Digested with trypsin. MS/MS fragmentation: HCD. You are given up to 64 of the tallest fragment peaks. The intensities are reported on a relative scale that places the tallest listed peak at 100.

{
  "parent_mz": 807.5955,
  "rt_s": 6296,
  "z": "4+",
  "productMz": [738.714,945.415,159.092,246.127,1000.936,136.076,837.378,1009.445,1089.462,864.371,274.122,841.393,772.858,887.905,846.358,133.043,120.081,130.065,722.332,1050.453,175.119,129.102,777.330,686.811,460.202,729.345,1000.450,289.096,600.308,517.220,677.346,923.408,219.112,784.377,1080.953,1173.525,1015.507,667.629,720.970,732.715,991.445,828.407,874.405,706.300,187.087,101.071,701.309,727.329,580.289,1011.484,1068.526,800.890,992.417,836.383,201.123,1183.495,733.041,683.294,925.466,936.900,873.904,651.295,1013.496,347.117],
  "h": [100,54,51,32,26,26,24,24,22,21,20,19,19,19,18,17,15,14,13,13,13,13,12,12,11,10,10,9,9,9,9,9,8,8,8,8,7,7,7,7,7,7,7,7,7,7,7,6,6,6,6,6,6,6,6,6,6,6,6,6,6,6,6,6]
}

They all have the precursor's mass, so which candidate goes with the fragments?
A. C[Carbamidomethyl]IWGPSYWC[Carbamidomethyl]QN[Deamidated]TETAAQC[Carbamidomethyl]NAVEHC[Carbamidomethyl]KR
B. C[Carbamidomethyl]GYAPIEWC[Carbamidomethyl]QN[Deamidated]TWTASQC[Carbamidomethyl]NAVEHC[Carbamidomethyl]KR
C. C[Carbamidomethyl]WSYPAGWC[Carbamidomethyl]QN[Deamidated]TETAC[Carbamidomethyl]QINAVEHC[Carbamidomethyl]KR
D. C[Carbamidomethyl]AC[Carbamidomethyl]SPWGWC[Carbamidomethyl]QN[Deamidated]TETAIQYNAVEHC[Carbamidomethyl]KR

The answer is A.

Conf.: highly likely
Fragment matches:
101.071: immonium Q
133.043: a(1)
136.076: immonium Y
159.092: immonium W
175.119: y(1)
246.127: a(2)
274.122: b(2)
289.096: internal C[Carbamidomethyl]Q
347.117: internal WC[Carbamidomethyl]
460.202: b(3)
517.220: b(4)
600.308: y(4)
651.295: y(10)(2+)
683.294: b(6)-H2O
686.811: y(11)(2+)
701.309: b(6)
722.332: y(12)(2+)
729.345: y(5)
772.858: y(13)(2+)
837.378: y(14)(2+)
846.358: b(7)-H2O
864.371: b(7)
887.905: y(15)(2+)
936.900: y(16)-NH3(2+)
945.415: y(16)(2+)
1000.936: y(17)-NH3(2+)
1009.445: y(17)(2+)
1013.496: y(8)
1050.453: b(8)
1080.953: y(18)-NH3(2+)
1089.462: y(18)(2+)
1173.525: y(9)